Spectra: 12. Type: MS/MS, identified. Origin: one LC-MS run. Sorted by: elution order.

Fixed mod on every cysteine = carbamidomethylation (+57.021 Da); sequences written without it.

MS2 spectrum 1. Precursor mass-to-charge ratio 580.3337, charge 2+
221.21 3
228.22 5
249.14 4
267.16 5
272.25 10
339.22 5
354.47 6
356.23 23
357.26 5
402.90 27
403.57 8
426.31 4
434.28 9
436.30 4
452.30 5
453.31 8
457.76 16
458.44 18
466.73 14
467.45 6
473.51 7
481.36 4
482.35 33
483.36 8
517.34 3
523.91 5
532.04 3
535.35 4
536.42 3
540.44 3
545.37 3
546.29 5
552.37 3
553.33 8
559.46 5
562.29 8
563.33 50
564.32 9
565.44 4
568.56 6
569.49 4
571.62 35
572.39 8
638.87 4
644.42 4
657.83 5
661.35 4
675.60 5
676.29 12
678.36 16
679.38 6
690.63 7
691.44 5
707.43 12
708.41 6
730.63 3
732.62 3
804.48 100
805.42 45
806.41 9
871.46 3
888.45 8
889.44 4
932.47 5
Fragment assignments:
m/z 272.25: y2
m/z 482.35: y4
m/z 707.43: y6
m/z 804.48: y7
m/z 402.90: y7^2+
m/z 932.47: y8
m/z 466.73: y8^2+
m/z 228.22: b2
m/z 356.23: b3
m/z 453.31: b4
m/z 678.36: b6
m/z 888.45: b8
m/z 339.22: b3-17
m/z 436.30: b4-17
m/z 661.35: b6-17
m/z 871.46: b8-17
m/z 571.62: precursor-18^2+
m/z 357.26: b3 13C
m/z 483.36: y4 13C
m/z 679.38: b6 13C
m/z 708.41: y6 13C
m/z 805.42: y7 13C
m/z 889.44: b8 13C
Top hit: LNQPPQPLPR - 99%

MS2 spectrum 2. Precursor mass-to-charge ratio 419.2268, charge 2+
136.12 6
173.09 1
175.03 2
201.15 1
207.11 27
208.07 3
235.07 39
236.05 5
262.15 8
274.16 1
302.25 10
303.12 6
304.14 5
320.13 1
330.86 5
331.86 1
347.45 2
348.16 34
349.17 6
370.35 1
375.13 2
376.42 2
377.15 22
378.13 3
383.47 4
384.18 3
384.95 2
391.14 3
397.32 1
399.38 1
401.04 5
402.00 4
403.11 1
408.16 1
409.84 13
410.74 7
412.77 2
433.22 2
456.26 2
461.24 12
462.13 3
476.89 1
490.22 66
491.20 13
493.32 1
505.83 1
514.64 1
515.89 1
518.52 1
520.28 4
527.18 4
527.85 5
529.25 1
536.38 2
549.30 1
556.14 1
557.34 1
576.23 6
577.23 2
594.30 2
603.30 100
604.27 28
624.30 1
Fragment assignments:
m/z 262.15: y2
m/z 377.15: y3
m/z 490.22: y4
m/z 603.30: y5
m/z 302.25: y5^2+
m/z 235.07: b2
m/z 348.16: b3
m/z 461.24: b4
m/z 576.23: b5
m/z 207.11: a2
m/z 433.22: a4
m/z 136.12: imm(Y)
m/z 378.13: y3 13C
m/z 462.13: b4 13C
m/z 491.20: y4 13C
m/z 577.23: b5 13C
m/z 604.27: y5 13C
Top hit: AYILDSR - 99%

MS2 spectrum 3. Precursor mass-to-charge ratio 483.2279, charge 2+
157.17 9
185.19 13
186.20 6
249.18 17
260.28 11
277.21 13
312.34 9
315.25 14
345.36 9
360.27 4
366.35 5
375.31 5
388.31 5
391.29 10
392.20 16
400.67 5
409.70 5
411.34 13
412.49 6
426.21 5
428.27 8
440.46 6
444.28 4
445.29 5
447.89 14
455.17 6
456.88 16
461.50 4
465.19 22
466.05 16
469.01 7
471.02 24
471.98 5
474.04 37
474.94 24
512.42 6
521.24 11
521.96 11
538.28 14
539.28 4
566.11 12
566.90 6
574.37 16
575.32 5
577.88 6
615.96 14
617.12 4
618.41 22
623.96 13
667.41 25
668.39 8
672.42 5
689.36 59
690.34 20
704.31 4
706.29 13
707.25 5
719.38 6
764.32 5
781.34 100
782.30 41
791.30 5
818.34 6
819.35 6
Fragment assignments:
m/z 388.31: y3
m/z 574.37: y4
m/z 689.36: y5
m/z 345.36: y5^2+
m/z 818.34: y6
m/z 277.21: b2
m/z 392.20: b3
m/z 791.30: b6
m/z 157.17: y1-18
m/z 672.42: y5-17
m/z 249.18: a2
m/z 474.04: precursor-18^2+
m/z 575.32: y4 13C
m/z 690.34: y5 13C
Top hit: FEDWVNR - 98%

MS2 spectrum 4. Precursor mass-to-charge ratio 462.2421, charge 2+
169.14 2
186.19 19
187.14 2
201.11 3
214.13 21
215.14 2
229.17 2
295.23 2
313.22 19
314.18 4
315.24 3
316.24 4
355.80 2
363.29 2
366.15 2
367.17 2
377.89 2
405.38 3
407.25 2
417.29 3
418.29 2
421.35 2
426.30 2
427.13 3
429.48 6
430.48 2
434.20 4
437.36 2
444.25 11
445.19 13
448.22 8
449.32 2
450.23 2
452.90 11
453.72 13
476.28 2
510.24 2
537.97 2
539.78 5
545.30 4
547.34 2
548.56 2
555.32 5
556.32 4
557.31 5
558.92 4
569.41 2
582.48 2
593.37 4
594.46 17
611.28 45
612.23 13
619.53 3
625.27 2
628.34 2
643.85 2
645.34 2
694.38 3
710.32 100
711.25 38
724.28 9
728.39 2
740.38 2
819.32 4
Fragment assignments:
m/z 448.22: y3
m/z 611.28: y4
m/z 710.32: y5
m/z 355.80: y5^2+
m/z 214.13: b2
m/z 313.22: b3
m/z 476.28: b4
m/z 295.23: b3-18
m/z 186.19: a2
m/z 449.32: y3 13C
m/z 612.23: y4 13C
m/z 711.25: y5 13C
Top hit: NVVYCLR - 95%

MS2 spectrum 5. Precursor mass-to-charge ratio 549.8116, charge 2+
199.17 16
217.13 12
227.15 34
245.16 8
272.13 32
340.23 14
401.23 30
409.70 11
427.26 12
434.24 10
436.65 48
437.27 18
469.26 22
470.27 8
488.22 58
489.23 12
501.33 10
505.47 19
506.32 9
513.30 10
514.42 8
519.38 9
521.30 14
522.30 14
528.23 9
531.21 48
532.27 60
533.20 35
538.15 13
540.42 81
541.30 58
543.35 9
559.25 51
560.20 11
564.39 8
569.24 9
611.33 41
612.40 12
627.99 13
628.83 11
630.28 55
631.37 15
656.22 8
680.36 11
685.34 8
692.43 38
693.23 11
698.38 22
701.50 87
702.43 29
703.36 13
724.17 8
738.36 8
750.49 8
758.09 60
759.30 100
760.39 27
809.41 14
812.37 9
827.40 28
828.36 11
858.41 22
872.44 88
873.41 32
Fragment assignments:
m/z 272.13: y2
m/z 401.23: y3
m/z 488.22: y4
m/z 559.25: y5
m/z 630.28: y6
m/z 759.30: y7
m/z 872.44: y8
m/z 436.65: y8^2+
m/z 227.15: b2
m/z 340.23: b3
m/z 469.26: b4
m/z 611.33: b6
m/z 698.38: b7
m/z 827.40: b8
m/z 680.36: b7-18
m/z 809.41: b8-18
m/z 199.17: a2
m/z 489.23: y4 13C
m/z 560.20: y5 13C
m/z 612.40: b6 13C
m/z 631.37: y6 13C
m/z 760.39: y7 13C
m/z 828.36: b8 13C
m/z 873.41: y8 13C
Top hit: LLIEAASEPR - 99%

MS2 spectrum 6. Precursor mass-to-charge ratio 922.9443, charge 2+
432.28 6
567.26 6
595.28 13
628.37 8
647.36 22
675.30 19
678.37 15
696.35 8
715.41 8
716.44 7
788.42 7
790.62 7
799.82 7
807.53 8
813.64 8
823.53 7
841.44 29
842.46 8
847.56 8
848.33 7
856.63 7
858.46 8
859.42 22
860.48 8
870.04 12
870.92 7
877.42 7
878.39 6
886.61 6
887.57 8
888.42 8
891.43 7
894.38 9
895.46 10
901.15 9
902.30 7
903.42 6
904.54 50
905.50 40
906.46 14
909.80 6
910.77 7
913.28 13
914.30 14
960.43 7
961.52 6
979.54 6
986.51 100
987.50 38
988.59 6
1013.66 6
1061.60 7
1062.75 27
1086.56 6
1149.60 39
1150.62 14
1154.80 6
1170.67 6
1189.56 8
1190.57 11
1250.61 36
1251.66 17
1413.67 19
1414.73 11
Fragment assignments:
m/z 675.30: y7
m/z 788.42: y8
m/z 986.51: y10
m/z 1149.60: y11
m/z 1250.61: y12
m/z 1413.67: y13
m/z 799.82: y16^2+
m/z 432.28: b5
m/z 595.28: b6
m/z 696.35: b7
m/z 859.42: b8
m/z 1170.67: b11
m/z 678.37: b7-18
m/z 841.44: b8-18
m/z 567.26: a6
m/z 842.46: b8-18 13C
m/z 860.48: b8 13C
m/z 987.50: y10 13C
m/z 1150.62: y11 13C
m/z 1251.66: y12 13C
m/z 1414.73: y13 13C
Top hit: FVGGAYTYPTLGAEAGDR - 90%

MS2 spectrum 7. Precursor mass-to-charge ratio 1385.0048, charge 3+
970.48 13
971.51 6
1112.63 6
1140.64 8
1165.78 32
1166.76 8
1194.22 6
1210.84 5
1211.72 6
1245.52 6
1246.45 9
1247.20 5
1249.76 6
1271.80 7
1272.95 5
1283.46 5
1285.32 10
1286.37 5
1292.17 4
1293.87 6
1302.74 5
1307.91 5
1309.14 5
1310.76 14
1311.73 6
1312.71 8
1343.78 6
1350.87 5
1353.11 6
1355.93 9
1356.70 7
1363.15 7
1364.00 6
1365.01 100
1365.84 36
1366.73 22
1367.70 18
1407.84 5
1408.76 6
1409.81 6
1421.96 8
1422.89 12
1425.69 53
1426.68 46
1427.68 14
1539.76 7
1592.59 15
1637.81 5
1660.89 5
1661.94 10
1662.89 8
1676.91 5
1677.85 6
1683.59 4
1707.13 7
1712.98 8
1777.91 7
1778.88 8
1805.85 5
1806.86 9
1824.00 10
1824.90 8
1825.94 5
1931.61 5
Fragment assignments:
m/z 970.48: y9
m/z 1312.71: y12
m/z 1539.76: y14
m/z 1676.91: y15
m/z 1777.91: y16
m/z 1165.78: y22^2+
m/z 1365.01: y26^2+
m/z 1637.81: y31^2+
m/z 1140.64: b10
m/z 1211.72: b11
m/z 1310.76: b12
m/z 1425.69: b13
m/z 1824.00: b17
m/z 1592.59: b30^2+
m/z 1407.84: b13-18
m/z 1112.63: a10
m/z 1355.93: y26-18^2+ or b26-17^2+
m/z 971.51: y9 13C
m/z 1311.73: b12 13C
m/z 1677.85: y15 13C
m/z 1778.88: y16 13C
m/z 1824.90: b17 13C
Top hit: VEISAQNHNFAVDPSTLPAGVEVTHINLNDGTCAGMVFK - 90%

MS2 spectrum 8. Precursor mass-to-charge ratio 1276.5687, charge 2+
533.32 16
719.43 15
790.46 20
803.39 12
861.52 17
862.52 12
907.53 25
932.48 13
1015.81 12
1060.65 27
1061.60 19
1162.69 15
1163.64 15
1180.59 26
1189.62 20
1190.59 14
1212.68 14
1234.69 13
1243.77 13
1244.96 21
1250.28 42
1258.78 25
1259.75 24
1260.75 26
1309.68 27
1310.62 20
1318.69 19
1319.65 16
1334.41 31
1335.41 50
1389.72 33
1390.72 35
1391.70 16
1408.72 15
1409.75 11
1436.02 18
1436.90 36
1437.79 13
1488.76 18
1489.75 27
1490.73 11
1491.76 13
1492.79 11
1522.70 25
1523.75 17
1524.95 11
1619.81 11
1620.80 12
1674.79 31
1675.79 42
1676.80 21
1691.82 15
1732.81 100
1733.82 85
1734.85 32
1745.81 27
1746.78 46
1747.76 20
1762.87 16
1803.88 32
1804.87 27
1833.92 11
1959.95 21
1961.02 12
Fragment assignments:
m/z 907.53: y7
m/z 1180.59: y9
m/z 1309.68: y10
m/z 1408.72: y11
m/z 1522.70: y12
m/z 1732.81: y14
m/z 1803.88: y15
m/z 533.32: b5
m/z 1243.77: b12
m/z 803.39: b8-17
m/z 1310.62: y10 13C
m/z 1409.75: y11 13C
m/z 1523.75: y12 13C
m/z 1733.82: y14 13C
m/z 1804.87: y15 13C
Top hit: M[+15.9949]LSANSEAPLNVECIMEDEDLR - 90%

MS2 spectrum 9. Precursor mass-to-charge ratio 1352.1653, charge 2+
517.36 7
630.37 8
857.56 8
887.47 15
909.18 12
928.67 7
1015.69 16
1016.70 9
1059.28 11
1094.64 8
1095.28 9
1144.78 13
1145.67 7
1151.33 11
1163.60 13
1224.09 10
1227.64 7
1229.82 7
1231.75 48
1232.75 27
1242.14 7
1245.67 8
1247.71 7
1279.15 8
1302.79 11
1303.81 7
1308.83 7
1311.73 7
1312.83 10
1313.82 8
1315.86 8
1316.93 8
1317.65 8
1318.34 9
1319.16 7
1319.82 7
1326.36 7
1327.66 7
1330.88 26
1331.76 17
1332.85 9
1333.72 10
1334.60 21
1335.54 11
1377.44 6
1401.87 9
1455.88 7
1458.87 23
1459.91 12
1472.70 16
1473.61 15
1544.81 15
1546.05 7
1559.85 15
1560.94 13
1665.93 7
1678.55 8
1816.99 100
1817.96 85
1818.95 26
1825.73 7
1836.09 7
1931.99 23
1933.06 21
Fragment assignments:
m/z 517.36: y5
m/z 630.37: y6
m/z 857.56: y8
m/z 928.67: y9
m/z 1015.69: y10
m/z 1144.78: y11
m/z 1231.75: y12
m/z 1330.88: y13
m/z 1401.87: y14
m/z 1458.87: y15
m/z 1816.99: y18
m/z 909.18: y18^2+
m/z 1931.99: y19
m/z 1059.28: y22^2+
m/z 1094.64: y23^2+
m/z 1151.33: y24^2+
m/z 1308.83: y27^2+
m/z 887.47: b10
m/z 1245.67: b13
m/z 1472.70: b16
m/z 1312.83: y13-18
m/z 1227.64: b13-18
m/z 1559.85: y16 or b17
m/z 1016.70: y10 13C
m/z 1145.67: y11 13C
m/z 1232.75: y12 13C
m/z 1331.76: y13 13C
m/z 1459.91: y15 13C
m/z 1473.61: b16 13C
m/z 1817.96: y18 13C
m/z 1933.06: y19 13C
Top hit: SESVIAGGADPCTGAVSESANLLSALAR - 99%

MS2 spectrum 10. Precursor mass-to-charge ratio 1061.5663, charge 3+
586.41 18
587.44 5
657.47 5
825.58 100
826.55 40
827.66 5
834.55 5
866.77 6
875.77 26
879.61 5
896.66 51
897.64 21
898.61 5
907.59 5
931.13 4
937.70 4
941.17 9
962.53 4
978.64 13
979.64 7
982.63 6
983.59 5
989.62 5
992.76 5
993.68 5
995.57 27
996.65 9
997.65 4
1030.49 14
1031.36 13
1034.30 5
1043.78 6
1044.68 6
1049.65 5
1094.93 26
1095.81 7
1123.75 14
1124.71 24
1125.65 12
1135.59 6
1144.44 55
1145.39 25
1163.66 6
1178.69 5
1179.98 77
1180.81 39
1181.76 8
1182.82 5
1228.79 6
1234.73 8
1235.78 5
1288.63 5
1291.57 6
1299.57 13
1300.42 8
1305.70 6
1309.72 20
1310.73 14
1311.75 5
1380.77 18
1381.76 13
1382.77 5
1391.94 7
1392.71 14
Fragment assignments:
m/z 586.41: y6
m/z 657.47: y7
m/z 825.58: y9
m/z 896.66: y10
m/z 995.57: y11
m/z 1123.75: y13
m/z 937.70: y23^2+
m/z 982.63: b9
m/z 1124.71: b11
m/z 1309.72: b13
m/z 1380.77: b14
m/z 931.13: b20^2+
m/z 1094.93: b25^2+
m/z 1144.44: b26^2+
m/z 1179.98: b27^2+
m/z 1299.57: b30^2+
m/z 978.64: y11-17
m/z 1049.65: y12-17
m/z 1030.49: y25^2+ or b23^2+
m/z 587.44: y6 13C
m/z 826.55: y9 13C
m/z 897.64: y10 13C
m/z 979.64: y11-17 13C
m/z 996.65: y11 13C
m/z 1125.65: b11 13C
m/z 1310.73: b13 13C
m/z 1381.76: b14 13C
Top hit: MWLPQLAAAAAGQAPAAAAVGAAGAVAPAAPGEGVK - 90%

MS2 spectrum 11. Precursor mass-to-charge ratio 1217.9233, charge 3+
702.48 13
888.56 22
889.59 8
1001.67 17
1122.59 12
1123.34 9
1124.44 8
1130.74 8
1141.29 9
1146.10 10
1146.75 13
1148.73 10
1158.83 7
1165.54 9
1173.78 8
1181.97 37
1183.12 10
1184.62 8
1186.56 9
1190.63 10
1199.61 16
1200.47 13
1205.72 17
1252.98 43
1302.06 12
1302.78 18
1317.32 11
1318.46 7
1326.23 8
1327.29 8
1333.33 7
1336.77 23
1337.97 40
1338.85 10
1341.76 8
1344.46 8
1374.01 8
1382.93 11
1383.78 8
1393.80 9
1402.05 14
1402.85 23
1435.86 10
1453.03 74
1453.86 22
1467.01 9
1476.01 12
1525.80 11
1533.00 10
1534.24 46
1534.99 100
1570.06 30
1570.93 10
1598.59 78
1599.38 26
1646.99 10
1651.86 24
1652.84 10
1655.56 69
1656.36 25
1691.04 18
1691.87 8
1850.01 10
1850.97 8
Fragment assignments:
m/z 702.48: y6
m/z 888.56: y8
m/z 1001.67: y9
m/z 1148.73: y10
m/z 1205.72: y11
m/z 1336.77: y12
m/z 1435.86: y13
m/z 1146.10: y20^2+
m/z 1181.97: y21^2+
m/z 1337.97: y25^2+
m/z 1453.03: y27^2+
m/z 1534.24: y28^2+
m/z 1570.06: y29^2+
m/z 1598.59: y30^2+
m/z 1655.56: y31^2+
m/z 1691.04: y32^2+
m/z 1165.54: y33^3+
m/z 1158.83: b23^2+
m/z 1326.23: b26^2+
m/z 1382.93: b27^2+
m/z 1476.01: b29^2+
m/z 1533.00: b30^2+
m/z 1317.32: b26-18^2+
m/z 1467.01: b29-18^2+
m/z 1252.98: y23^2+ or b25^2+
m/z 889.59: y8 13C
Top hit: GTLANGAYTEAVAAAAEQHQDFVMGFISVNPASWK - 99%

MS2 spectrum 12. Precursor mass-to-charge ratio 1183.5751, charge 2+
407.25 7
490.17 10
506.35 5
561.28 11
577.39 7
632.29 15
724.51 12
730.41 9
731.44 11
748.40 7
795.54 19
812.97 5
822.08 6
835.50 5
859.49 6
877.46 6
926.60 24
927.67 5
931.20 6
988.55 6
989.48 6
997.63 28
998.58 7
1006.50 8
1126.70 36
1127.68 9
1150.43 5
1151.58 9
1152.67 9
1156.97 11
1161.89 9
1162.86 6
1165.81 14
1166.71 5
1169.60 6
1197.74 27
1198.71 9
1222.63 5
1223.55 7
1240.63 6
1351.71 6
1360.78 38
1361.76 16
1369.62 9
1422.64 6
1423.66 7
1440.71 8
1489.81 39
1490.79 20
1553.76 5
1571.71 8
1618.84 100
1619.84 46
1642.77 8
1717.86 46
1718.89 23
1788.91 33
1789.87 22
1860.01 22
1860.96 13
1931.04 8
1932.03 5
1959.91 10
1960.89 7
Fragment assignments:
m/z 407.25: y3
m/z 506.35: y4
m/z 577.39: y5
m/z 724.51: y6
m/z 795.54: y7
m/z 926.60: y8
m/z 997.63: y9
m/z 1126.70: y10
m/z 1197.74: y11
m/z 1360.78: y12
m/z 1489.81: y13
m/z 1618.84: y14
m/z 1717.86: y15
m/z 1788.91: y16
m/z 1860.01: y17
m/z 1931.04: y18
m/z 748.40: b8
m/z 877.46: b9
m/z 1006.50: b10
m/z 1169.60: b11
m/z 1240.63: b12
m/z 1369.62: b13
m/z 1440.71: b14
m/z 1571.71: b15
m/z 1642.77: b16
m/z 1789.87: b17
m/z 1959.91: b19
m/z 490.17: b5-17
m/z 561.28: b6-17
m/z 632.29: b7-17
m/z 730.41: b8-18
m/z 731.44: b8-17
m/z 859.49: b9-18
m/z 988.55: b10-18
m/z 989.48: b10-17
m/z 1151.58: b11-18
m/z 1222.63: b12-18
m/z 1223.55: b12-17
m/z 1351.71: b13-18
m/z 1422.64: b14-18
m/z 1423.66: b14-17
m/z 1553.76: b15-18
m/z 927.67: y8 13C
m/z 998.58: y9 13C
m/z 1127.68: y10 13C
m/z 1198.71: y11 13C
m/z 1361.76: y12 13C
m/z 1490.79: y13 13C
m/z 1619.84: y14 13C
m/z 1718.89: y15 13C
m/z 1960.89: b19 13C
Top hit: QGSYAAAVEEYAEAMAFAVFLK - 99%

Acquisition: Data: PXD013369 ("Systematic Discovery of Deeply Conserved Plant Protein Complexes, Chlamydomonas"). Organism(s): Chlamydomonas reinhardtii. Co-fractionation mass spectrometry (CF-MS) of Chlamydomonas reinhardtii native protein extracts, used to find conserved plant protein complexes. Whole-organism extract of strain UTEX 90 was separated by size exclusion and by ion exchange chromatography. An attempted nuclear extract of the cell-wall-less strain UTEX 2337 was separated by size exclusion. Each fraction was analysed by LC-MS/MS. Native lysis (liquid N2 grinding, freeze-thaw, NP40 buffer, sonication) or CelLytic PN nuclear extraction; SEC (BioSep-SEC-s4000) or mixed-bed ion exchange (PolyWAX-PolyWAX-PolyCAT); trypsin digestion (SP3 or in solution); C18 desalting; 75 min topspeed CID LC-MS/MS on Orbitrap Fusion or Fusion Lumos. The sample: run type: fraction series; material: whole cells; fraction: 50. Digested with trypsin. The data were collected using CID fragmentation. Low-resolution MS/MS; allow 0.5 m/z on fragment masses.